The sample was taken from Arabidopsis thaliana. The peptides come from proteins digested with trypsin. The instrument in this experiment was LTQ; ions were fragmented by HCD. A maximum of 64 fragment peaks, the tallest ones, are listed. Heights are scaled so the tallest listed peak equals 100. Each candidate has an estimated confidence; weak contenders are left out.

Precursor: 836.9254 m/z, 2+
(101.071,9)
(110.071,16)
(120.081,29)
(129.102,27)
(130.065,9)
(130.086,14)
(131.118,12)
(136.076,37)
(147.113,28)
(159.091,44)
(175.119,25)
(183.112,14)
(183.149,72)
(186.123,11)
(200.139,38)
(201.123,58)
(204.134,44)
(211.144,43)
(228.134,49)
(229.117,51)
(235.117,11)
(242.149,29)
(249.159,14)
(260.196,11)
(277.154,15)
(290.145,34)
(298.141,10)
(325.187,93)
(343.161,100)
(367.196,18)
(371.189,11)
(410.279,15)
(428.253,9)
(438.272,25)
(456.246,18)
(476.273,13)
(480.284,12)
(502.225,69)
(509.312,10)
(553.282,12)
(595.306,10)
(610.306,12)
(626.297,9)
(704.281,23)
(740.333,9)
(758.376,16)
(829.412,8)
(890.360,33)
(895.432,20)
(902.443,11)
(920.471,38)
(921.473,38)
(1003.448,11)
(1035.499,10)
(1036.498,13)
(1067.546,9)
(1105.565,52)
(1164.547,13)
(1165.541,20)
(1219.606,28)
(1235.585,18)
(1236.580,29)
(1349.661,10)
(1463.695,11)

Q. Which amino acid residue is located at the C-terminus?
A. That is lysine (K).

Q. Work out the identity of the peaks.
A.
- y1, 147.113
- y2, 260.196
- y4, 476.273
- y8, 920.471
- y9, 1035.499
- y10, 1164.547
- y11, 1235.585
- b2, 211.144
- b3, 325.187
- b4, 438.272
- b5, 509.312
- y1-H2O, 129.102
- y1-NH3, 130.086
- a2, 183.149
- a4, 410.279
- internal PEA, 298.141
- imm F, 120.081
- y8 isotope, 921.473
- y9 isotope, 1036.498

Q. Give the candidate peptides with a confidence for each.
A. PLNLAEDPEAFSELK
Estimated probability: 0.99